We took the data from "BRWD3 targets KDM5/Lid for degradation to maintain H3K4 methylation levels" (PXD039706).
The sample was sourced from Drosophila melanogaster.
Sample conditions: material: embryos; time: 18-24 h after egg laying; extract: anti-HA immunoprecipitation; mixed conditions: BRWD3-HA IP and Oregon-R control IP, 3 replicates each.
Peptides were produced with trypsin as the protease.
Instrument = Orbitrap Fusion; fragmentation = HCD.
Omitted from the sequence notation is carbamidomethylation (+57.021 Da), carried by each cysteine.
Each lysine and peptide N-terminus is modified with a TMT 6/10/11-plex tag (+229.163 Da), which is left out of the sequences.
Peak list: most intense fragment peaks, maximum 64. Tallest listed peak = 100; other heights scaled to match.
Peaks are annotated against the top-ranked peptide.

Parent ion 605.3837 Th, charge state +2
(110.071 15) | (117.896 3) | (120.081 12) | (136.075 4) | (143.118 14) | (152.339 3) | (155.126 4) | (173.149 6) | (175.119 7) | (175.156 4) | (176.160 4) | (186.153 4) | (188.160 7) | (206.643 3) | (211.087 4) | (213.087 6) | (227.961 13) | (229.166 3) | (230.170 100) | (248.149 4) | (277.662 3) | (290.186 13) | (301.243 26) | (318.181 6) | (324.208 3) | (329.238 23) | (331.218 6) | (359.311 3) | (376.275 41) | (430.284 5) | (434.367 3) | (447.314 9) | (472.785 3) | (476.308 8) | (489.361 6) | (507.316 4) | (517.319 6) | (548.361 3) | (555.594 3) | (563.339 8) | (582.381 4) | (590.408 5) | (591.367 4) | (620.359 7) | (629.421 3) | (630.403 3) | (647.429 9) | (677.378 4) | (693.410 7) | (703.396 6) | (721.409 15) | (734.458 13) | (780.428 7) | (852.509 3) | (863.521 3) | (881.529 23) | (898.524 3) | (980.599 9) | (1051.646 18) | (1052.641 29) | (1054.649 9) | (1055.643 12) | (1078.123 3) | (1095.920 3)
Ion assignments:
376.275	y1 +K
489.361	y2 +L
590.408	y3 +T
647.429	y4 +G
734.458	y5 +S
881.529	y6 +F
329.238	b1 +V
476.308	b2 +F
563.339	b3 +S
620.359	b4 +G
721.409	b5 +T
629.421	y4-H2O
630.403	y4-NH3
863.521	y6-H2O
703.396	b5-H2O
301.243	a1
693.410	a5
120.081	Imm-F
230.170	intact tag
Candidate: VFSGTLK [0.99]
Formula: C51[13C]8H98N10[15N]2O14; Theoretical neutral mass: 1208.7535 Da; Precursor mass error: -0.5 ppm; Share of listed intensity explained: 53%; Cleavages seen: 6 of 6; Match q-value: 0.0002; Neutral mass: 1208.753 Da; Residues whose order the peaks leave open: none